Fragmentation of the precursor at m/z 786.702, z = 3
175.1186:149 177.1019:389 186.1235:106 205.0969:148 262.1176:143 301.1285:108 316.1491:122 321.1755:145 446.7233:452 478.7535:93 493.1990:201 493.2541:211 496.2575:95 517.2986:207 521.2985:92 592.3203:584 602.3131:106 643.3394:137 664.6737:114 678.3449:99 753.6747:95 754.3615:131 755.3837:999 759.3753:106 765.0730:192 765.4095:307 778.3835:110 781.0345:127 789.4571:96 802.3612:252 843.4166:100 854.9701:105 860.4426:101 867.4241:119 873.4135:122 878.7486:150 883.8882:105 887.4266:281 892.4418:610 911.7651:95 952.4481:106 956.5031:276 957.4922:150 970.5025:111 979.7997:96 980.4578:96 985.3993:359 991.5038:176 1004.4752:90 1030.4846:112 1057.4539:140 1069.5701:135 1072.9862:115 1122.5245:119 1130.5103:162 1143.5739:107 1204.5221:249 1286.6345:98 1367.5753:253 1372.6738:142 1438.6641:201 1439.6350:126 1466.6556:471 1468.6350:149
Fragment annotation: [(175.1186, "y1+"), (493.2541, "y4+"), (592.3203, "y5+"), (755.3837, "y6+"), (892.4418, "y7+"), (446.7233, "y7++"), (991.5038, "y8+"), (496.2575, "y8++"), (1072.9862, "y17++"), (753.6747, "y18+++"), (1057.4539, "b9+"), (1204.5221, "b10+"), (1367.5753, "b11+"), (1466.6556, "b12+"), (802.3612, "b13++"), (883.8882, "b14++"), (186.1235, "a2+"), (1438.6641, "a12+"), (781.0345, "p-NH3+++"), (177.1019, "internal-GF-CO"), (205.0969, "internal-GF"), (262.1176, "internal-FN"), (301.1285, "internal-HY")]
Leading candidate: VNDQEGREEFYVHYVGFNR
P(correct): 99%
Calculated monoisotopic mass: 2357.0825 Da | Share of listed intensity explained: 52% | Cleavages seen: 10 of 18 | Protein's organism: Mus musculus

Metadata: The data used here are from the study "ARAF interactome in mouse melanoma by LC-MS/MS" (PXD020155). Source species: Mus musculus. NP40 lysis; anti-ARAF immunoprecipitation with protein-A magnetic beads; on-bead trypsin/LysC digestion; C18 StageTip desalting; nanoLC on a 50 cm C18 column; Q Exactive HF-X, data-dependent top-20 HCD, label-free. Sample conditions: strain: NRAS-mutated mouse melanoma cells; material: cultured melanoma cells; medium: HAM F-12 with 10% fetal bovine serum; extract: anti-ARAF immunoprecipitation, on-bead tryptic digest. enzyme=trypsin. Instrument: Q Exactive HF-X (fragmentation by HCD).